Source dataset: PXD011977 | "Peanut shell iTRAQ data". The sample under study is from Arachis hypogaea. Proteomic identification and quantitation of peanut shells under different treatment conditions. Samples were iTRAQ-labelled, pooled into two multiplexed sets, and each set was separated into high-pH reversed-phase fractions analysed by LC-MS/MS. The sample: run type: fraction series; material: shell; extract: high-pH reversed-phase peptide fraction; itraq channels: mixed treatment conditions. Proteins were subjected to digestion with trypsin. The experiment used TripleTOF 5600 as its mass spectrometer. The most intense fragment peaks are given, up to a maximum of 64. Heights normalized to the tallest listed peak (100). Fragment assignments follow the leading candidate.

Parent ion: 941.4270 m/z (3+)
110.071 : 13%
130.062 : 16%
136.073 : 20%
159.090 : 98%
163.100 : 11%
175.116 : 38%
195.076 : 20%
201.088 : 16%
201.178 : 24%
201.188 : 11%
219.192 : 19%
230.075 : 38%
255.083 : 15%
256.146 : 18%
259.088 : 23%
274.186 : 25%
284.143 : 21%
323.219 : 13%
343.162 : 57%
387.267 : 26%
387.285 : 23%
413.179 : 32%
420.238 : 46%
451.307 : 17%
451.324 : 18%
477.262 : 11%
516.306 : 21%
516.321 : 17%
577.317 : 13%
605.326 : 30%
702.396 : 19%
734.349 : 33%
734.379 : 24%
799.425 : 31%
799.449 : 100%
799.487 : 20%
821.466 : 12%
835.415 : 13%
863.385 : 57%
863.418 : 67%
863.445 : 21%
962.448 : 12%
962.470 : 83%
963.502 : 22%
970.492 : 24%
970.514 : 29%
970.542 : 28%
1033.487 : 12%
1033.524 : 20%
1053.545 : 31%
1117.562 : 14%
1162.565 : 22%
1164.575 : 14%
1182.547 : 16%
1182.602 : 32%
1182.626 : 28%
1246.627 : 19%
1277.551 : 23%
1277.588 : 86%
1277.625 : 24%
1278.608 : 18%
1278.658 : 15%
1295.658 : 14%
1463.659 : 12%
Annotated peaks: 159.090 is imm(W) | 175.116 is y1 | 201.088 is internal AE | 274.186 is y2 | 387.267 is y3 | 420.238 is b1 | 477.262 is b2 | 516.321 is y4 | 577.317 is a3 | 605.326 is b3 | 702.396 is y5 | 734.349 is b4 | 799.449 is y6 | 835.415 is a5 | 863.418 is b5 | 962.470 is b6 | 970.514 is y8 | 1033.524 is b7 | 1053.545 is y9-CH4SO | 1117.562 is y9 | 1162.565 is b8 | 1277.588 is b9 | 1463.659 is b10
Possible identities: {"[+304.2054]-DGQEEVAEDWLEM[+15.9949]GNPWEIVR": 0.99}
Modifications: an iTRAQ 8-plex tag on the N-terminus and oxidation on M13; Monoisotopic mass: 2821.3172 Da; Precursor mass error: -20.5 ppm; Backbone bonds with an ion: 18 of 20; Neutral mass: 2821.259 Da; Residues whose order the peaks leave open: L11-E12, G14-N15